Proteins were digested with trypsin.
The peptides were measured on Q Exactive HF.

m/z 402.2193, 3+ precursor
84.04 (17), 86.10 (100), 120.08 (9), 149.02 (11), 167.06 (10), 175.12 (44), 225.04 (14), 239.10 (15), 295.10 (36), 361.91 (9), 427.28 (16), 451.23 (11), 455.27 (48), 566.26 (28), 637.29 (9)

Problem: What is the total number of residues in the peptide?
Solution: 10 residues in total.

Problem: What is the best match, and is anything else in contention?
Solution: RIGQIADFER
Conf.: 99%

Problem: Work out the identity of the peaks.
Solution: 175.12 y1, 451.23 y3, 566.26 y4, 637.29 y5, 455.27 b4, 427.28 a4, 84.04 Imm-E-H2O, 86.10 Imm-L/I, 120.08 Imm-F

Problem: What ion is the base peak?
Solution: The m/z 86.10 peak is Imm-L/I, meaning the immonium ion of leucine or isoleucine.

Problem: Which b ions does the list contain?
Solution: b4.